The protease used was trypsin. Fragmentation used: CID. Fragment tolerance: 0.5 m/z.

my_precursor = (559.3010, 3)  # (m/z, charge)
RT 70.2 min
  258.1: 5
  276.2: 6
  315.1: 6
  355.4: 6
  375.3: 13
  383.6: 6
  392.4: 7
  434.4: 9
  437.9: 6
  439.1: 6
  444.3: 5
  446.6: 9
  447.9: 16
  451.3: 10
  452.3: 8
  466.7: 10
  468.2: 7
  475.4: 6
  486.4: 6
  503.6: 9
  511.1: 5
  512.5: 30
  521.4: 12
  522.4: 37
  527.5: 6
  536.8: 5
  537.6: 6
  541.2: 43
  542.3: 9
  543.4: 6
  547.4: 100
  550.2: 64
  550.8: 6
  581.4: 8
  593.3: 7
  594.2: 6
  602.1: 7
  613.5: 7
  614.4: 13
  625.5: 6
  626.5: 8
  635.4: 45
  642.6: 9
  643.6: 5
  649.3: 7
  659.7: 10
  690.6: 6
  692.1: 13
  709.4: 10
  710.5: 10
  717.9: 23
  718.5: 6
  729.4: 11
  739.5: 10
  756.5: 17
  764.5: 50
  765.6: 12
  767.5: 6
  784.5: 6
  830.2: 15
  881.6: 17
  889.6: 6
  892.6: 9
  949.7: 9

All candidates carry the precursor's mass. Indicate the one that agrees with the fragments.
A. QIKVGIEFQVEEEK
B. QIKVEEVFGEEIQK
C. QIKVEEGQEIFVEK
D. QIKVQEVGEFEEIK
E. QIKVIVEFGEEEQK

Answer: C, QIKVEEGQEIFVEK. b and y ion matches: 4 for A, 4 for B, 13 for C, 3 for D and 3 for E.

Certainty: confident
Ions assigned: 276.2 is y2 | 375.3 is y3 | 446.6 is y7(2+) | 447.9 is b8-H2O(2+) | 451.3 is b4-H2O | 475.4 is y8(2+) | 512.5 is b9-H2O(2+) | 521.4 is b9(2+) | 522.4 is y4 | 581.4 is b5-NH3 | 635.4 is y5 | 642.6 is b11-H2O(2+) | 692.1 is b12-H2O(2+) | 710.5 is b6-NH3 | 717.9 is y12(2+) | 756.5 is b13-H2O(2+) or a7 | 764.5 is y6 | 784.5 is b7 | 892.6 is y7 | 949.7 is y8